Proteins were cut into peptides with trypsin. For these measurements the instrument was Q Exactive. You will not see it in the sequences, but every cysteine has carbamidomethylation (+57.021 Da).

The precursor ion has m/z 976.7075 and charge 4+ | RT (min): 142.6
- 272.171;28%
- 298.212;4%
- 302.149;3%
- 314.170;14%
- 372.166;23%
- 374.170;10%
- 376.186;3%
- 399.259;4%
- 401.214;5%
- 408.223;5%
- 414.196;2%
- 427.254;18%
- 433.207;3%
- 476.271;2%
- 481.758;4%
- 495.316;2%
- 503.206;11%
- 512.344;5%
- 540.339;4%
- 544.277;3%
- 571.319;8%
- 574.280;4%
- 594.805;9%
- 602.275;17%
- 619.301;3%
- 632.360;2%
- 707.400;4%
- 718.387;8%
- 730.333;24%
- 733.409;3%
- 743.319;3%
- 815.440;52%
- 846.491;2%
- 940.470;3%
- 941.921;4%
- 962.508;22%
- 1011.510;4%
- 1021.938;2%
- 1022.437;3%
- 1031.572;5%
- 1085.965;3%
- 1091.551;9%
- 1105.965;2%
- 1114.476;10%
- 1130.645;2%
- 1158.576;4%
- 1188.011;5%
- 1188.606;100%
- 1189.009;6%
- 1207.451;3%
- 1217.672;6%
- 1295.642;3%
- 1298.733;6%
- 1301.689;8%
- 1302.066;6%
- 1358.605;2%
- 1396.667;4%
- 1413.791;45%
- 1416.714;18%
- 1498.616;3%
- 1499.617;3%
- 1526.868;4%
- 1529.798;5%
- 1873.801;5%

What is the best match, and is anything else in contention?
AHYMVQPLAFHTPDCNCQGFIDLPEFPFGLEPR
ID confidence: 99%

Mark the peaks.
y2 (272.171), int. PFG (302.149), b3 (372.166), int. PEF (374.170), int. FID (376.186), y3 (401.214), y7 2+ (408.223), b7 2+ (414.196), int. GFID (433.207), y8 2+ (481.758), b4 (503.206), int. PFGLE (544.277), y5 (571.319), a5 (574.280), y10 2+ (594.805), b5 (602.275), y6 (718.387), b6 (730.333), b19 3+ (743.319), y7 (815.440), b8 (940.470), b16 2+ (941.921), y8 (962.508), b9 (1011.510), b17 2+ (1021.938), b17 2+ isotope (1022.437), b18 2+ (1085.965), y9 (1091.551), b19-NH3 2+ (1105.965), b19 2+ (1114.476), b10 (1158.576), b20 2+ (1188.011), y10 (1188.606), b11 (1295.642), y11 (1301.689), b22 2+ (1302.066), b23 2+ (1358.605), y12 (1416.714), y13 (1529.798)